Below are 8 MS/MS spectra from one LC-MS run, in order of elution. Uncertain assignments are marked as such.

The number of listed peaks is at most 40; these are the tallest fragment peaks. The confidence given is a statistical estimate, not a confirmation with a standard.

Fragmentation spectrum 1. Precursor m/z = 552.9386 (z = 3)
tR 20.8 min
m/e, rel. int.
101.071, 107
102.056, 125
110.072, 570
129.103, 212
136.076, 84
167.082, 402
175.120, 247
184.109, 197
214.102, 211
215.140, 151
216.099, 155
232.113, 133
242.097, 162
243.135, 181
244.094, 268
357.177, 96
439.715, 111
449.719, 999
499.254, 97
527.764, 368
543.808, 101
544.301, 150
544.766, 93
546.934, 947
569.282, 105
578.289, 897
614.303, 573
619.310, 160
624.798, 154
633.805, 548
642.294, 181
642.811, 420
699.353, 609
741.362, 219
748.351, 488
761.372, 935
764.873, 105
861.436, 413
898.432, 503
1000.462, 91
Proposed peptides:
  QMLETGVHFGH[Oxidation]QTR: 70%
What each peak is: 449.719 y7^2, 546.934 parent-H2O^3, 761.372 y6, 578.289 y10^2, 699.353 y12^2, 614.303 y5, 110.072 imm H, 633.805 y11-H2O^2, 898.432 y7, 642.811 y11^2, 527.764 y9^2, 175.120 y1, 741.362 b7-H2O, 243.135 internal-LE, 642.294 b6-H2O, 242.097 b2-H2O, 215.140 internal-LE-CO, 232.113 a2, 102.056 imm E, 439.715 b8-H2O^2, 101.071 a1, 764.873 y13^2, 569.282 y10-H2O^2, 499.254 y8^2

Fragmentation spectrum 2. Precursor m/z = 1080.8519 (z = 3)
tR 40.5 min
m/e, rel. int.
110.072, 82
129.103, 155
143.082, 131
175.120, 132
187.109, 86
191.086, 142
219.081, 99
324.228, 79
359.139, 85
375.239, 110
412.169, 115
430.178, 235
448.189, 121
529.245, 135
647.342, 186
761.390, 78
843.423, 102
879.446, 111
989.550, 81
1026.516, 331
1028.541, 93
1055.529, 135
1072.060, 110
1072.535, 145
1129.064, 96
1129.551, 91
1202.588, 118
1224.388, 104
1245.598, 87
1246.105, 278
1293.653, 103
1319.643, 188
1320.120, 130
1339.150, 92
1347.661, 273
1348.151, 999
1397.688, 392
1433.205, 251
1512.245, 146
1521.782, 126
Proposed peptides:
  SMGTAVGFSFFSHSIYGGGGPGIFN[Ammonia-loss]GNHVVTR: 20%
  SMGTAVGFSFFSHSIYGGGGPGIFNGN[Ammonia-loss]HVVTR: 20%
Positional isomers that this scan does not fully resolve.
What each peak is, taking the likeliest candidate: 1026.516 y9, 1347.661 y26^2, 430.178 b5-H2O, 647.342 y12^2, 191.086 a2, 529.245 b6-H2O, 175.120 y1, 1521.782 y16, 448.189 b5, 879.446 y8, 375.239 y3, 1293.653 y12, 219.081 b2, 1339.150 y26-NH3^2, 1245.598 y24^2, 359.139 b4-H2O, 110.072 imm H, 761.390 y16^2

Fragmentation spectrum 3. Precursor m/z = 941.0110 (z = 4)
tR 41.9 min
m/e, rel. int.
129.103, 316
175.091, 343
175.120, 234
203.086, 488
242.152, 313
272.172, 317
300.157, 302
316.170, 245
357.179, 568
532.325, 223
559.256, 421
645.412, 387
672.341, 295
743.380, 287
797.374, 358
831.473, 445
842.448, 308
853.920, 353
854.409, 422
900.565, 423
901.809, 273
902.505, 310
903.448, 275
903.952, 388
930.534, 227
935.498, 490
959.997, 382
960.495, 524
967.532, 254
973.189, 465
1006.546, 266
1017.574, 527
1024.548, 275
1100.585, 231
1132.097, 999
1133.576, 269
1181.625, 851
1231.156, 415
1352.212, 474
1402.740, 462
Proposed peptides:
  AMLQDIAVLTGGQVVSEDM[Oxidation]GIKLENISVADLGTAKR via the M+2 peak: 90%
Elemental formula: C160H276N44O55S2
Calculated mass: 3757.9594 Da
Bonds covered: 17 of 35
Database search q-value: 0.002
Stretches of unproven order: A1-M2, Q4-D5, G11-Q13, S16-I26, A29-D30, G32-K35
What each peak is: 1132.097 y21^2, 1181.625 y22^2, 357.179 internal-LQD, 1017.574 y10, 935.498 y27^3, 203.086 b2, 1352.212 y26^2, 973.189 y28^3, 1402.740 y27^2, 831.473 y8, 559.256 b5, 1231.156 y23^2, 645.412 y6, 175.091 a2, 242.152 internal-LQ, 842.448 b8, 300.157 internal-DIA, 672.341 b6, 743.380 b7, 901.809 y26^3, 316.170 b3, 175.120 y1, 930.534 y9, 532.325 y5

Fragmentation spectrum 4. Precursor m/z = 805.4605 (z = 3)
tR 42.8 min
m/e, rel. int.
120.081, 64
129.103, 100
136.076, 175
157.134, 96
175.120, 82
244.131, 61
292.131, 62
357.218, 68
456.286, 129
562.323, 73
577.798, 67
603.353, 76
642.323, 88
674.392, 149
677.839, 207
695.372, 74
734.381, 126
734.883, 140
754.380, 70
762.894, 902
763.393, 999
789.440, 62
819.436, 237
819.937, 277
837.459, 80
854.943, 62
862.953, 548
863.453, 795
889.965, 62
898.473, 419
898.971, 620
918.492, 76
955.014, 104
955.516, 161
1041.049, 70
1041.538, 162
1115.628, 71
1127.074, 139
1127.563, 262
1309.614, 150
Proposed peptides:
  AIPTLILFKN[Deamidated]GEVVEQVTGAVSK: 45%
What each peak is: 129.103 y1-H2O, 157.134 a2, 918.492 y9, 562.323 y6, 1115.628 y21^2, 120.081 imm F, 789.440 y8

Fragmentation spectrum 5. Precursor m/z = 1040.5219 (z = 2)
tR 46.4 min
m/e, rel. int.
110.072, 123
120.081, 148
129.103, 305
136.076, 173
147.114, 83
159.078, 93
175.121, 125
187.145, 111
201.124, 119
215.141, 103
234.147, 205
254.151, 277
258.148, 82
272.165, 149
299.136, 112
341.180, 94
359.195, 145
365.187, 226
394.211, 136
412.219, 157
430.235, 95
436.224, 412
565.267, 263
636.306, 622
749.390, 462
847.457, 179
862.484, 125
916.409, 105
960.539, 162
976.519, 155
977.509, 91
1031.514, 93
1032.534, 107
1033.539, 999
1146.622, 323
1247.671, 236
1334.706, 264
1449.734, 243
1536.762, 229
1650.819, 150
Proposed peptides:
  GTISANSDSTIGNIIAEAMSK: 99%
Elemental formula: C85H146N24O34S
Calculated mass: 2079.0154 Da
Bonds covered: 19 of 20
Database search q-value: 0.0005
Stretches of unproven order: G1-T2
What each peak is: 1033.539 y10, 636.306 y6, 749.390 y7, 436.224 y4, 1146.622 y11, 129.103 y1-H2O, 254.151 b3-H2O, 1334.706 y13, 565.267 y5, 1449.734 y14, 1247.671 y12, 1536.762 y15, 365.187 y3, 234.147 y2, 412.219 b5-H2O, 976.519 y9, 1650.819 y16, 272.165 b3, 359.195 b4, 862.484 y8, 201.124 internal-IS, 187.145 internal-TI-CO, 916.409 b10-H2O, 215.141 internal-TI, 430.235 b5, 341.180 b4-H2O, 159.078 b2, 1031.514 parent-H2O^2, 147.114 y1

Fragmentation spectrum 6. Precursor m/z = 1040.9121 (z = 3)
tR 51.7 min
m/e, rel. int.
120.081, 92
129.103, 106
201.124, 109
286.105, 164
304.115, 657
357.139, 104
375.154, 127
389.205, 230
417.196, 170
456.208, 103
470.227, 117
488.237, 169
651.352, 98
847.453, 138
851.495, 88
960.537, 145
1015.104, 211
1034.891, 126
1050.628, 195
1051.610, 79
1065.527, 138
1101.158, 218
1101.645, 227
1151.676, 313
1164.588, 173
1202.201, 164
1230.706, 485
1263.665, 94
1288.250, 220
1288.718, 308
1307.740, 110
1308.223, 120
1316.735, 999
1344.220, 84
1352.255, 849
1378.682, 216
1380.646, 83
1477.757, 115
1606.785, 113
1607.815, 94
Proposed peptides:
  TSDIAGDGTTTATILAQAIYREGVKLVAAGR via the M+1 peak: 90%
Elemental formula: C134H227N39O46
Calculated mass: 3118.6622 Da
Bonds covered: 10 of 30
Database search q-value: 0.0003
Stretches of unproven order: T1-D3, G6-D7, T13-L15, A16-R31
What each peak is: 1316.735 y26^2, 1352.255 y27^2, 304.115 b3, 1230.706 y24^2, 1151.676 y22^2, 389.205 a4, 1101.158 y21^2, 1015.104 y19^2, 1050.628 y20^2, 417.196 b4, 488.237 b5, 1202.201 y23^2, 286.105 b3-H2O, 375.154 internal-DGTT, 1034.891 parent-NH3^3, 1308.223 y26-NH3^2, 470.227 b5-H2O, 1307.740 y26-H2O^2, 851.495 y16^2

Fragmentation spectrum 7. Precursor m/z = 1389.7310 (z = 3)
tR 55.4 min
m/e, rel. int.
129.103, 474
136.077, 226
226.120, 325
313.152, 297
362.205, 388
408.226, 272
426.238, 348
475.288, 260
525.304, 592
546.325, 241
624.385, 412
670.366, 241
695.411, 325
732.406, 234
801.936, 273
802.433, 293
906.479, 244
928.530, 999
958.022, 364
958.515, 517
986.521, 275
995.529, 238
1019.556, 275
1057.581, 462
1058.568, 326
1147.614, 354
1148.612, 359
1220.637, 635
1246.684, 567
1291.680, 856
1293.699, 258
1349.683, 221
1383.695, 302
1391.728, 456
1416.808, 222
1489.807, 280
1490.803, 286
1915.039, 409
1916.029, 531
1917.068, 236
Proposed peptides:
  LEDVLAHQLQVGLADVDATYVPQSLVVAYEPVWAIGTGK via the M+2 peak: 65%
  LEDVLAHQLQVGLADVDATYVPQ[Deamidated]SLVVAYEPVWAIGTGK via the M+1 peak: 25%
Deamidation and a 13C precursor both add about 1 Da.
What each peak is, taking the likeliest candidate: 928.530 y9, 1291.680 y12, 1220.637 y11, 525.304 internal-PQSLV, 1246.684 b11, 1916.029 y18+i, 958.515 y18^2+i, 129.103 y1-H2O, 1057.581 y10, 1915.039 y18, 362.205 y4, 958.022 y18^2, 1148.612 b10+i, 1147.614 b10, 426.238 internal-PQSL, 226.120 internal-PQ, 313.152 internal-PQS, 802.433 b15^2+i, 1490.803 y14+i, 1489.807 y14, 1019.556 b9, 801.936 b15^2, 475.288 y5, 906.479 b8, 546.325 y6, 732.406 y7, 136.077 imm Y

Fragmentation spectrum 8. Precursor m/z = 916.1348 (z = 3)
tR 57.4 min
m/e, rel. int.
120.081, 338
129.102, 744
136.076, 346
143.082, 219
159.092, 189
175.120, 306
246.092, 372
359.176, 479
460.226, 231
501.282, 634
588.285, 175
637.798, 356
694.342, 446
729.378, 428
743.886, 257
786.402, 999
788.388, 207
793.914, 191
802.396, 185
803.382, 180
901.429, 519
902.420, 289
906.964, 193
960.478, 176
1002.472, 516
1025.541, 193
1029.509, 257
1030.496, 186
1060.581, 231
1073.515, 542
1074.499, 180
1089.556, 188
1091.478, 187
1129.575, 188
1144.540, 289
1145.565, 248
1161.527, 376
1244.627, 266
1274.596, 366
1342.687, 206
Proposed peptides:
  NMITGAAQM[Oxidation]DGAIIVVAATDGPMPQTR via the M+1 peak: 90%
Elemental formula: C114H193N33O39S3
Calculated mass: 2744.3296 Da
Bonds covered: 13 of 26
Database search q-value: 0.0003
Stretches of unproven order: N1-M2, G5-A6, A7-I14, P22-M23, P24-T26
What each peak is: 786.402 y7, 501.282 y4, 1073.515 y10, 901.429 y8, 1002.472 y9, 359.176 b3, 729.378 y6, 246.092 b2, 175.120 y1, 1144.540 y11, 460.226 b4, 143.082 internal-AA, 1342.687 y13, 588.285 b6

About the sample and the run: Organisms in this study: Nitratidesulfovibrio vulgaris str. Hildenborough and Methanococcus maripaludis S2. Sample conditions: material: whole cells; medium: CCMA medium, anaerobic, 37 °C; time: stationary phase. The proteins underwent trypsin digestion. Mass spectrometer: Orbitrap Exploris 480. Fragmentation method: HCD.